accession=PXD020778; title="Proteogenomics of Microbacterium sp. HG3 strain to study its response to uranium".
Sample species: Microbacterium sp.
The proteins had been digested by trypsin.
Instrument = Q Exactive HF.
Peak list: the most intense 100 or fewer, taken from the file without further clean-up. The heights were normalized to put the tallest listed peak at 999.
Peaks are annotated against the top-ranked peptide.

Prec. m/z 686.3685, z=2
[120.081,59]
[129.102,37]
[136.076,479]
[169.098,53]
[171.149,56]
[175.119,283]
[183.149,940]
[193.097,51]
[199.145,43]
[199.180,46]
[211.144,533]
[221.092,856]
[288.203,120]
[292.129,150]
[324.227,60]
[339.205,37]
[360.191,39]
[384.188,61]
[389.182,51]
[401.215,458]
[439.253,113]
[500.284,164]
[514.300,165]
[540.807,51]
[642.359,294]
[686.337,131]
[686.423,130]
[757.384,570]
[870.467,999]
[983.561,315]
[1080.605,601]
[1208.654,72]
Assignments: [(136.076, "imm. Y"), (169.098, "internal-AP"), (175.119, "y(1)"), (183.149, "internal-PI-CO"), (193.097, "a(2)"), (211.144, "internal-PI"), (221.092, "b(2)"), (292.129, "b(3)"), (324.227, "internal-PIL"), (339.205, "internal-QLP"), (384.188, "y(3)-NH3"), (389.182, "b(4)"), (401.215, "y(3)"), (439.253, "internal-PILD"), (514.300, "y(4)"), (540.807, "y(9)++"), (642.359, "y(5)"), (757.384, "y(6)"), (870.467, "y(7)"), (983.561, "y(8)"), (1080.605, "y(9)"), (1208.654, "y(11)")]
Candidates, best first:
  YGAPILDQLPER, probability 0.99
Modifications: none | Molecular formula: C62H98N16O19 | Calculated monoisotopic mass: 1370.7194 Da | Precursor mass error: +2.2 ppm | Intensity explained: 90% | Bond coverage: 10 of 11 | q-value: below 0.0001 | Neutral mass: 1370.722 Da | Residues whose order the peaks leave open: P10-E11